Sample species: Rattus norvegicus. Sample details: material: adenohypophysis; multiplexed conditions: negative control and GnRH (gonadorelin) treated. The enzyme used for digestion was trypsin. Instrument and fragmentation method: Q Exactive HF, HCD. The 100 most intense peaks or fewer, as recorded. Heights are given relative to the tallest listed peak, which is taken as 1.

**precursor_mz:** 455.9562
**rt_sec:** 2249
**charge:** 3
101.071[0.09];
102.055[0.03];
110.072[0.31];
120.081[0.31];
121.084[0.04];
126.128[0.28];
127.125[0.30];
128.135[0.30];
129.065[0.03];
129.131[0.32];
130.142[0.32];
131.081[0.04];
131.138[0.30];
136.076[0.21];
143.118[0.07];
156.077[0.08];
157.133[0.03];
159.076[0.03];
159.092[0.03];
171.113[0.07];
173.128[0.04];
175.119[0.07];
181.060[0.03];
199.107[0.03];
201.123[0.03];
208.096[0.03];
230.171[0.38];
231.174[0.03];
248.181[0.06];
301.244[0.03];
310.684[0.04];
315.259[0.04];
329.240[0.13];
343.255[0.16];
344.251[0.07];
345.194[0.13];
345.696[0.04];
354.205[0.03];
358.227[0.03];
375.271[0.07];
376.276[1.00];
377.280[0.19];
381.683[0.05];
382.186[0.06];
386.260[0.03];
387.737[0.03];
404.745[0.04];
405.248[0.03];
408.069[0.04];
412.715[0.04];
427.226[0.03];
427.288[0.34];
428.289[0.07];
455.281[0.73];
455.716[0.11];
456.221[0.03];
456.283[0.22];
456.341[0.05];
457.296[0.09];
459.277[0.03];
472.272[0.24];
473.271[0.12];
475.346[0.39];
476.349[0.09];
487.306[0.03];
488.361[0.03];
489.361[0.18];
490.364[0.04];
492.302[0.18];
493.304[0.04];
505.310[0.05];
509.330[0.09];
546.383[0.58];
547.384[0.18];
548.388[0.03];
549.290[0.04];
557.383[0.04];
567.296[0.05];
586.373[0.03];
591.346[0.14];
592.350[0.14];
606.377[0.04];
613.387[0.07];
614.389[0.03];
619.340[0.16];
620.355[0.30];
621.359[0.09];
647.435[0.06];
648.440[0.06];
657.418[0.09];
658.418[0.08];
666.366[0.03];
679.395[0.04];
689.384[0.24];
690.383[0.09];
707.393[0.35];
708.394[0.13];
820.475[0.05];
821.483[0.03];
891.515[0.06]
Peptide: (tmt)-VYQSLAVK(tmt)
Assignment confidence: 0.99
Share of listed intensity explained: 55%
Peak identities:
mz,ion
376.276,y1
546.383,y3
475.346,y2
230.171,whole tag
707.393,b4
130.142,reporter
129.131,reporter
620.355,b3
127.125,reporter
128.135,reporter
131.138,reporter
126.128,reporter
689.384,b4-H2O
136.076,immonium Y
377.280,y1 isotope
547.384,y3 isotope
492.302,b2
708.394,b4 isotope
329.240,b1
690.383,b4-H2O isotope
621.359,b3 isotope
476.349,y2 isotope
101.071,immonium Q
143.118,int(AV-CO)
171.113,int(AV)
891.515,b6
820.475,b5
173.128,int(SL-CO)
679.395,a4
493.304,b2 isotope
301.244,a1
548.388,y3 2nd isotope
201.123,int(SL)
231.174,whole tag isotope
821.483,b5 isotope